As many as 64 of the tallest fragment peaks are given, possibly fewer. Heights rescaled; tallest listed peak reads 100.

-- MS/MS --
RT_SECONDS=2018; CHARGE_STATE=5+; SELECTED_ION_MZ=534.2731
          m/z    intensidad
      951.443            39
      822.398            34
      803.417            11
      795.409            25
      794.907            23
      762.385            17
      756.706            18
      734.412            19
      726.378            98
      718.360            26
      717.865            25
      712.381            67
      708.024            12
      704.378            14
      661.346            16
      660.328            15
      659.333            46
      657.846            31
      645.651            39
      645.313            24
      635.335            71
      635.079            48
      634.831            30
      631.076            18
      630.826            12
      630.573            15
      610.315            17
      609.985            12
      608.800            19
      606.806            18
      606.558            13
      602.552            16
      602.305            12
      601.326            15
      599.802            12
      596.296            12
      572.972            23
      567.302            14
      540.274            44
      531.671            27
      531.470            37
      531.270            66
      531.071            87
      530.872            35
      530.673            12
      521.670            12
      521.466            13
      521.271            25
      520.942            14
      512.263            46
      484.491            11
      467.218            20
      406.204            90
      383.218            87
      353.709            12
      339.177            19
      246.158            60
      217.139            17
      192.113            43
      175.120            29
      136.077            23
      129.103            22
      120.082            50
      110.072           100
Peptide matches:
#1 MLRFSVFYRNHHKEYFQ(deam)HAR	99%
Modifications: deamidation on Q17
Chemical formula: C123H175N37O29S
Monoisotopic mass: 2666.3077 Da
Explained intensity: 72%
From protein: Phytanoyl-CoA hydroxylase-interacting protein (PHYHIP, Q92561)
Protein positions: 134-153
Neutral mass: 2666.329 Da
Ions assigned:
110.07 → imm(H)
726.38 → b11++
406.20 → y9+++
531.07 → precursor-NH3^5 13C
383.22 → y3
635.34 → b5
531.27 → precursor-NH3^5 13C2
246.16 → y2
120.08 → imm(F)
512.26 → y4
659.33 → y5
540.27 → y8++
192.11 → y3++
951.44 → y7
645.65 → y14+++ 13C
531.47 → precursor-NH3^5 13C3
530.87 → precursor-NH3^5
822.40 → y6
657.85 → b10++
175.12 → y1
718.36 → b11-NH3++ 13C
717.87 → b11-NH3++
795.41 → b12++ 13C
645.31 → y14+++
794.91 → b12++
572.97 → b13+++
136.08 → imm(Y)
467.22 → y7-H2O++
608.80 → y9++
734.41 → b6
762.39 → b17+++
217.14 → a2
596.30 → y13+++
599.80 → y9-H2O++
530.67 → precursor-H2O^5

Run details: In terms of species, the sample is from Homo sapiens. Protein cleavage by trypsin. Dissociation method: HCD.